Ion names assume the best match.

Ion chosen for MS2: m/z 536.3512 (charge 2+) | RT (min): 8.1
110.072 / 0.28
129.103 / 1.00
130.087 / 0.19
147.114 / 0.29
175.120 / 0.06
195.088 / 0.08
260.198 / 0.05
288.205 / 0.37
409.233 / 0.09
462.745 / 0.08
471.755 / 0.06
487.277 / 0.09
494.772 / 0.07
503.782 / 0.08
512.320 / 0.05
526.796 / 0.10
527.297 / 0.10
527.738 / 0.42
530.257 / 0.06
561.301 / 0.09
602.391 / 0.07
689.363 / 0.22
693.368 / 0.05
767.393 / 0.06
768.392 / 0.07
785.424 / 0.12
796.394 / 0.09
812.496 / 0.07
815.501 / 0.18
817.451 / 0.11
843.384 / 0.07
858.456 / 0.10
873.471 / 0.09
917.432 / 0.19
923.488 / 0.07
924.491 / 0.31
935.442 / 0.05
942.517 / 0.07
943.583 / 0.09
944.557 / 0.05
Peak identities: y1 = 147.114 | y2 = 260.198 | y6 = 602.391 | y8 = 815.501 | y9 = 943.583 | b8 = 812.496 | y1-H2O = 129.103 | y1-NH3 = 130.087
Likeliest peptide: KKNVGTALLK (0.99)
Mods: none | Formula: C48H90N14O13 | Protein: Mosc domain protein (DEACI_0604, A0A8S0VWD2) | Position in protein: 18-27 | Species: Acididesulfobacillus acetoxydans | Neutral mass: 1070.688 Da
Likely interfering peptide: VGVKQASDIR/2 at m/z 536.81, with y1 = 175.120 | y2 = 288.205 | b5 = 512.320 | y5 = 561.301 | y6 = 689.363 | y7 = 817.451

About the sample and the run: Sample species: Acididesulfobacillus acetoxydans. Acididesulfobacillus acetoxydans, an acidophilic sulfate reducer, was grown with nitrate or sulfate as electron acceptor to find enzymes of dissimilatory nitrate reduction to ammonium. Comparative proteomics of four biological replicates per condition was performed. Sample details: strain: DSM 29876; material: cells; medium: anoxic basal medium with glycerol and yeast extract; time: mid-exponential phase; treatment: sulfate as electron acceptor (20 mM sulfate). The digestion used trypsin. Instrument: Orbitrap Exploris 480 (fragmentation by HCD).